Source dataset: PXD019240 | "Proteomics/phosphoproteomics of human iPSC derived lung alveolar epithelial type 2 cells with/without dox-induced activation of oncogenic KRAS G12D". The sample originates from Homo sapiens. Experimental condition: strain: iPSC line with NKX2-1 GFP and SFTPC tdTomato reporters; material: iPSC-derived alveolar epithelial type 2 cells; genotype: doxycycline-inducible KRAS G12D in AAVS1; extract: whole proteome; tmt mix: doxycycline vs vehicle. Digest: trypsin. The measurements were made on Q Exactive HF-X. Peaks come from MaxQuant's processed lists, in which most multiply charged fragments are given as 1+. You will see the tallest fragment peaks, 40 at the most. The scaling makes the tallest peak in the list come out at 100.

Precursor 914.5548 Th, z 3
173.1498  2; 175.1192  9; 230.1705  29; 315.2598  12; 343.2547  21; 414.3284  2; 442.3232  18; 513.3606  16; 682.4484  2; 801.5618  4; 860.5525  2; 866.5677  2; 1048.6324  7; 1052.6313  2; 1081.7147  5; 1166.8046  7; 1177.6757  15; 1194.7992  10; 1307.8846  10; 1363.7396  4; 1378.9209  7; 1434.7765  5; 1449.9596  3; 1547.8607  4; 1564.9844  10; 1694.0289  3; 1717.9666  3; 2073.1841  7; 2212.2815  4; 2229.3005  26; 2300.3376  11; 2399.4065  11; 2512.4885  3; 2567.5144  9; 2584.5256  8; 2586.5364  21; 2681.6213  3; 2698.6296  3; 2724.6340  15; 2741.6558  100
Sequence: [+229.1629]-IVAPGK[+229.1629]GILAADESTGSIAK[+229.1629]R (99%)
Error: +0.2 ppm | Intensity explained: 82% | Bonds covered: 13 of 20 | Protein match: Fructose-bisphosphate aldolase A (ALDOA, P04075) | Location: 23-43 | Neutral mass: 2740.643 Da
Ions assigned: 175.1192 (y1) | 230.1705 (tag ion) | 315.2598 (a1) | 343.2547 (b1) | 414.3284 (a2) | 442.3232 (b2) | 513.3606 (b3) | 682.4484 (internal PGK[+229.1629]GI) | 860.5525 (y6) | 1048.6324 (y8) | 1081.7147 (b7) | 1166.8046 (a8) | 1177.6757 (y9) | 1194.7992 (b8) | 1307.8846 (b9) | 1363.7396 (y11) | 1378.9209 (b10) | 1434.7765 (y12) | 1449.9596 (b11) | 1547.8607 (y13) | 1564.9844 (b12) | 1694.0289 (b13) | 1717.9666 (y15) | 2212.2815 (y18-NH3) | 2229.3005 (y18) | 2300.3376 (y19) | 2399.4065 (y20) | 2741.6558 (parent)